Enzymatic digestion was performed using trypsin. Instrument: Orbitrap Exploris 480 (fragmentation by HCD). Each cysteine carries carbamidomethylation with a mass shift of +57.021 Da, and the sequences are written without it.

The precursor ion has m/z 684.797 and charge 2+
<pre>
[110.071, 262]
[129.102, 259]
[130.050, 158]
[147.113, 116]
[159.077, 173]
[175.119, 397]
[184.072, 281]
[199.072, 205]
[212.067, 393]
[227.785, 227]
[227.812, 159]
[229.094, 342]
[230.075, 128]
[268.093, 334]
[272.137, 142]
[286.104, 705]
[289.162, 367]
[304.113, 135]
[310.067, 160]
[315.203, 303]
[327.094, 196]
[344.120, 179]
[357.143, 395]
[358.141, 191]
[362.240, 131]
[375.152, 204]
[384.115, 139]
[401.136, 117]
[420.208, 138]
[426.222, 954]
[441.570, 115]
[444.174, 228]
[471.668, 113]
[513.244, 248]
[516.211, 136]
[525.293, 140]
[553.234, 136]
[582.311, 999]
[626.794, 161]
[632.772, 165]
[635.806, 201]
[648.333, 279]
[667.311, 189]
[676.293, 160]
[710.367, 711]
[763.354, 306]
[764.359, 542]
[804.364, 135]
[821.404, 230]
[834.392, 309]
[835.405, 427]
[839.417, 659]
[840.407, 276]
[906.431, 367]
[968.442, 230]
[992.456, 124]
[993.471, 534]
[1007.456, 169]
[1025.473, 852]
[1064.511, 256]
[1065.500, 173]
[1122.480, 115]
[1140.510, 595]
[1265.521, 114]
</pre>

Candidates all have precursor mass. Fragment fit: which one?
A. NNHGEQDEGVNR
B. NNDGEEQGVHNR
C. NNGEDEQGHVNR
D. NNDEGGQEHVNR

B fits best. Matched ions (b and y): 4 for A, 15 for B, 9 for C and 10 for D.

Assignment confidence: 99%
Annotated peaks:
* 110.07 = Imm-H
* 175.12 = y1
* 212.07 = b2-NH3
* 229.09 = b2
* 230.08 = internal ND
* 272.14 = y2-NH3
* 289.16 = y2
* 327.09 = b3-NH3
* 344.12 = b3
* 384.12 = b4-NH3
* 401.14 = b4
* 420.21 = y7(2+)
* 426.22 = y3
* 444.17 = internal GEEQ
* 513.24 = y9(2+)
* 525.29 = y4
* 582.31 = y5
* 676.29 = precursor-NH3(2+)
* 710.37 = y6
* 821.40 = y7-H2O
* 839.42 = y7
* 968.44 = y8
* 1007.46 = y9-H2O
* 1025.47 = y9
* 1122.48 = y10-H2O
* 1140.51 = y10